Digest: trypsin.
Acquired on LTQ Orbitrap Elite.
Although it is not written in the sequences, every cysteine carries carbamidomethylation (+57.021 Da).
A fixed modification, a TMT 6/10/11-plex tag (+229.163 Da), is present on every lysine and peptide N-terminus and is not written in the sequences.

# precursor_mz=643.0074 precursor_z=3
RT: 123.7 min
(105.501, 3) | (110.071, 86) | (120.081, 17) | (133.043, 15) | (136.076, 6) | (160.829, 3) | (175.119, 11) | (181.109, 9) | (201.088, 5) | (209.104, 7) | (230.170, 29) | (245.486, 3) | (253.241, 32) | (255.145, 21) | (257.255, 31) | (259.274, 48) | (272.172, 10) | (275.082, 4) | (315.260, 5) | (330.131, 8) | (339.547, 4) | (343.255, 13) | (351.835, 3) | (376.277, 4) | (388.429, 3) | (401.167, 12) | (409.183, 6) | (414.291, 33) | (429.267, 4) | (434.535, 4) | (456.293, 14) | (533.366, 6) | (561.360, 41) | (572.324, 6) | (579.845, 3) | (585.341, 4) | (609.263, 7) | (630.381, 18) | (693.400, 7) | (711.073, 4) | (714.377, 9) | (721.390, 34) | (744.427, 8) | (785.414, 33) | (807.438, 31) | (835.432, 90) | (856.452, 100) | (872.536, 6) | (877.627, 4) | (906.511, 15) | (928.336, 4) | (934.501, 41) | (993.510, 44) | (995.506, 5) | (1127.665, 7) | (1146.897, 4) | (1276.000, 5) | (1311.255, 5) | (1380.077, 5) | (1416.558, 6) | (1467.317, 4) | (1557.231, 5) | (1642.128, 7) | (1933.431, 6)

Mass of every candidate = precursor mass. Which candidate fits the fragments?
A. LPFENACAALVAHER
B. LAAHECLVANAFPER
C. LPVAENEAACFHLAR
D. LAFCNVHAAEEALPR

Answer: D, LAFCNVHAAEEALPR. The b and y ions that match come to 2 for A, 3 for B, 2 for C and 14 for D.

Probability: 0.99
Explained peaks: {"110.071": "imm(H)", "120.081": "imm(F)", "133.043": "imm(C(cam))", "175.119": "y1", "181.109": "int. HA-CO", "201.088": "int. AE", "209.104": "int. HA", "230.170": "tag ion", "255.145": "y2-NH3", "272.172": "y2", "275.082": "int. CN", "315.260": "a1", "330.131": "int. AEE", "343.255": "b1", "401.167": "int. AAEE", "409.183": "int. HAAE", "414.291": "b2", "456.293": "y4", "533.366": "a3", "561.360": "b3", "585.341": "y5", "714.377": "y6", "721.390": "b4", "785.414": "y7", "807.438": "a5", "835.432": "b5", "856.452": "y8", "906.511": "a6", "934.501": "b6", "993.510": "y9"}